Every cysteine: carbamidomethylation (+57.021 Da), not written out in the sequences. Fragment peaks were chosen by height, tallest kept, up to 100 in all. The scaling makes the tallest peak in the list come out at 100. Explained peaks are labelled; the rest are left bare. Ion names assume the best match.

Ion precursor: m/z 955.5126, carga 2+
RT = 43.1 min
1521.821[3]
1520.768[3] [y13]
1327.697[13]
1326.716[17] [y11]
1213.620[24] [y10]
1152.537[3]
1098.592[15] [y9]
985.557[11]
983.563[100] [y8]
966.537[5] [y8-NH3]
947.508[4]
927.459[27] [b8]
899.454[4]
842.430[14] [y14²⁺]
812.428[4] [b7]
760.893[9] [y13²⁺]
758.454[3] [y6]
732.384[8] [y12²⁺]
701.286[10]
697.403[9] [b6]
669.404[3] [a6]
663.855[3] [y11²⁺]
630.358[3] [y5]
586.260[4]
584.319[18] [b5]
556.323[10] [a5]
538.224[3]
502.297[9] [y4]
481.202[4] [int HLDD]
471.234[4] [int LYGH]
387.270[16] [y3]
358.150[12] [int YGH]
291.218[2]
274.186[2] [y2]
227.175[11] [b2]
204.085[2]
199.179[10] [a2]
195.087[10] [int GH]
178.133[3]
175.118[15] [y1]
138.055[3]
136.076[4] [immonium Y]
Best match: ILYGHLDDPQKQDIVR (confidence 99%)
PTMs: none
Elemental formula: C85H136N24O26
Theoretical neutral mass: 1909.0058 Da
Error: +2.6 ppm
Intensity explained: 85%
Bond coverage: 13 of 15
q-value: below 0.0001
Precursor neutral mass: 1909.011 Da
Stretches of unproven order: P9-Q10

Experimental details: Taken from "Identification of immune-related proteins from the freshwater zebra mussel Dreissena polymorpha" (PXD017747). Material from Dreissena polymorpha was analysed. Digestion of the proteins employed trypsin. The instrument in this experiment was Q Exactive HF.